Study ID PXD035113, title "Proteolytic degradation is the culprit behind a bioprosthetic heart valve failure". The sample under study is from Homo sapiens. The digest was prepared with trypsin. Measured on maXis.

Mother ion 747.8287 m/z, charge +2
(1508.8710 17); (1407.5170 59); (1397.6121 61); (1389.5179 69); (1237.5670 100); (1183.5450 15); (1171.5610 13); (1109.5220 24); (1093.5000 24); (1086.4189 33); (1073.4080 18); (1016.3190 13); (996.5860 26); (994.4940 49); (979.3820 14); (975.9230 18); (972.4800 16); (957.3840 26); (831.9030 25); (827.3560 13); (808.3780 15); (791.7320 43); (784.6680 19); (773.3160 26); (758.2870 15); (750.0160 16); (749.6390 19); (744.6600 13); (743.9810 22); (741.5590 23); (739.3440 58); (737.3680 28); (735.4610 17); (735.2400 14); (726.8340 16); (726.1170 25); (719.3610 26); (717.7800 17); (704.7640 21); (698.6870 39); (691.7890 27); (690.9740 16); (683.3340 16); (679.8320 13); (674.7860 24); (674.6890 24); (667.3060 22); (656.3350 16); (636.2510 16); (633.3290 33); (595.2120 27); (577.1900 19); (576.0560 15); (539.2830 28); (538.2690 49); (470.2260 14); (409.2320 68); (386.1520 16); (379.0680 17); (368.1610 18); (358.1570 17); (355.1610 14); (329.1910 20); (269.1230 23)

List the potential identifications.
PC(cam)QDWAAQEPHR
Conf.: 99%

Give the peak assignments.
355.1610 = internal QEP; 358.1570 = a3; 386.1520 = b3; 409.2320 = y3; 538.2690 = y4; 719.3610 = y6-H2O; 737.3680 = y6; 758.2870 = b6; 957.3840 = b8; 994.4940 = y8; 1086.4189 = b9; 1109.5220 = y9; 1237.5670 = y10; 1397.6121 = y11

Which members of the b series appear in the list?
b3, b6, b8 and b9.

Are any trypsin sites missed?
None were missed.

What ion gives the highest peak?
mz=1237.5670; ion=y10; description=the last 10 residues (QDWAAQEPHR), charge 1+